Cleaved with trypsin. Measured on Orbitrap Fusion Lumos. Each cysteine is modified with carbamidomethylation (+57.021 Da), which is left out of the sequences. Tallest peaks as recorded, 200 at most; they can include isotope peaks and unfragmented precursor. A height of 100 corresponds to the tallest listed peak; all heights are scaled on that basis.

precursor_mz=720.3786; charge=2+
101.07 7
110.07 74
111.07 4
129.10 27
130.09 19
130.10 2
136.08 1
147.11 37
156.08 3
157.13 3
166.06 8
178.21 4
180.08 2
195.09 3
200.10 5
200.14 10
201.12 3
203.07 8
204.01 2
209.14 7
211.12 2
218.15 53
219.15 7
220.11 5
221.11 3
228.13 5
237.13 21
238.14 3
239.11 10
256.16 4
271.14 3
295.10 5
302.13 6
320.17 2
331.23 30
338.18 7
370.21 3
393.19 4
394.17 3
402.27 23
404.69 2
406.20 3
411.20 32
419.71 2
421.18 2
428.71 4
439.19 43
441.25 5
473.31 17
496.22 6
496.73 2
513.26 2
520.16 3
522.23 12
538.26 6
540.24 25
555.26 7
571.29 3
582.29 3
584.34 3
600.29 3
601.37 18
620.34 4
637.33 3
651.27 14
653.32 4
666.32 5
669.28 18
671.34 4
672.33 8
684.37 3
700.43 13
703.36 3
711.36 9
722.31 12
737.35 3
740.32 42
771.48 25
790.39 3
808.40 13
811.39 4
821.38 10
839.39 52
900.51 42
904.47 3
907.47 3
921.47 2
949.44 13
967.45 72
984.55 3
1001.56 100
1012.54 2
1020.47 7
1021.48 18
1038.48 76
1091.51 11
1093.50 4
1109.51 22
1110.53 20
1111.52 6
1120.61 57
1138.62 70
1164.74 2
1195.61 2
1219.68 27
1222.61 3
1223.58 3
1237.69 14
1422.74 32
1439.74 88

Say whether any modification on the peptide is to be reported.
Modifications to report: none.

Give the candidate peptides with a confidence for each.
SDVHTEAVQAALAK - 99%

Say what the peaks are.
[(147.11, "y1"), (218.15, "y2"), (331.23, "y3"), (402.27, "y4"), (473.31, "y5"), (601.37, "y6"), (700.43, "y7"), (771.48, "y8"), (900.51, "y9"), (1001.56, "y10"), (1138.62, "y11"), (1237.69, "y12"), (203.07, "b2"), (302.13, "b3"), (439.19, "b4"), (540.24, "b5"), (669.28, "b6"), (740.32, "b7"), (839.39, "b8"), (967.45, "b9"), (1038.48, "b10"), (1109.51, "b11"), (555.26, "b11++"), (1222.61, "b12"), (129.10, "y1-H2O"), (130.09, "y1-NH3"), (200.14, "y2-H2O"), (201.12, "y2-NH3"), (584.34, "y6-NH3"), (1120.61, "y11-H2O"), (1219.68, "y12-H2O"), (421.18, "b4-H2O"), (522.23, "b5-H2O"), (651.27, "b6-H2O"), (722.31, "b7-H2O"), (821.38, "b8-H2O"), (949.44, "b9-H2O"), (1020.47, "b10-H2O"), (1091.51, "b11-H2O"), (411.20, "a4"), (811.39, "a8"), (1439.74, "parent"), (200.10, "QA internal"), (209.14, "VH-CO internal"), (211.12, "HT-CO internal"), (228.13, "VQ internal"), (237.13, "VH internal"), (239.11, "HT internal"), (256.16, "AAL internal"), (271.14, "QAA internal"), (320.17, "VHT-H2O internal"), (338.18, "VHT internal"), (370.21, "AVQA internal"), (101.07, "immonium Q"), (110.07, "immonium H"), (111.07, "immonium H isotope"), (130.10, "y1-H2O isotope"), (219.15, "y2 isotope"), (238.14, "VH internal isotope")]

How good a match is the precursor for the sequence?
The error is +0.7 ppm relative to the theoretical m/z of 720.3781.